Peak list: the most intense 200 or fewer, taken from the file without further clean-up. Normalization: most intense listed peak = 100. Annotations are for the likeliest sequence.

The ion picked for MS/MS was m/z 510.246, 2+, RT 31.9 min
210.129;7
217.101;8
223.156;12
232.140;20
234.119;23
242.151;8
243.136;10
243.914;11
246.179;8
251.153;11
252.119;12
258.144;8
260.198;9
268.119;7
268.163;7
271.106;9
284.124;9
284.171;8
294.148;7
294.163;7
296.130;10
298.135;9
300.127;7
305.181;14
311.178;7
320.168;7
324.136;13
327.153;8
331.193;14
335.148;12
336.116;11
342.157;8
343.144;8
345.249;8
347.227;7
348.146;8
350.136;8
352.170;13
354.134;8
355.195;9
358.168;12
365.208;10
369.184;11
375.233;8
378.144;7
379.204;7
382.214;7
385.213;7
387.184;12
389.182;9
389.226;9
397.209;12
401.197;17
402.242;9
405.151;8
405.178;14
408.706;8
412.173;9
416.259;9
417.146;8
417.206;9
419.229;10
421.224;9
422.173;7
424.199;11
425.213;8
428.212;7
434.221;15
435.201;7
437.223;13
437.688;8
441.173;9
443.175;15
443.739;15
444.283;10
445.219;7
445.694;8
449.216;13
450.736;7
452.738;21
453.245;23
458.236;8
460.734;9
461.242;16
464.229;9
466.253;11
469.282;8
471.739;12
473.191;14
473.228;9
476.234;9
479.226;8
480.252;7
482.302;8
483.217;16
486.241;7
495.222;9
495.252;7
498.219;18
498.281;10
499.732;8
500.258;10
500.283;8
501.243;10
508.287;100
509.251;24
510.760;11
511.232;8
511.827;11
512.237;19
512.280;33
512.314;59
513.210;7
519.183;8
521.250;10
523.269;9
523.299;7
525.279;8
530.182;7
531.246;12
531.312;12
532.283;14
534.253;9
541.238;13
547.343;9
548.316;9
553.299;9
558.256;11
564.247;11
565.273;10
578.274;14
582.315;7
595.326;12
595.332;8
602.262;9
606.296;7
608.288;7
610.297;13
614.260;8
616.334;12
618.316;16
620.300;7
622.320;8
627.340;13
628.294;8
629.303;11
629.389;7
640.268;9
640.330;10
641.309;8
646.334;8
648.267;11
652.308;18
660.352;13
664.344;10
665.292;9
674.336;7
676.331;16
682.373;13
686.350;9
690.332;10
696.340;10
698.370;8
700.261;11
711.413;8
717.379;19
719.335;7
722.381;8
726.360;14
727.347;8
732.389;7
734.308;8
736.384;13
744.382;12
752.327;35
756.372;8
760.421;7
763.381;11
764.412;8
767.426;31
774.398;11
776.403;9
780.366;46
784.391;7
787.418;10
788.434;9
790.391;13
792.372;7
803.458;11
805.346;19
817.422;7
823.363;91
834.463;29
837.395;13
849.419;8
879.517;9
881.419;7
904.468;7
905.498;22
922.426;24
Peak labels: 823.36 y8, 752.33 y7, 922.43 y9, 805.35 y8-H2O, 305.18 y3, 648.27 y6-NH3, 419.23 y4, 501.24 precursor-H2O++, 355.20 b4, 665.29 y6, 534.25 y5, 734.31 y7-H2O, 486.24 b5, 268.16 b3
Interpretation: PVASMDNTGK - 85%; or anything else - 15%
Modifications: none
Elemental formula: C41H70N12O16S
Calculated mass: 1018.4753 Da
Neutral mass: 1018.477 Da
Peptide ends: one end was not made by the enzyme

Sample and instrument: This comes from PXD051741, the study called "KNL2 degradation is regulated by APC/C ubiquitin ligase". The sample under study is from Arabidopsis thaliana. The sample: extract: IgG bead affinity purification, in-gel tryptic digest. The digesting enzyme was trypsin. Measured on maXis.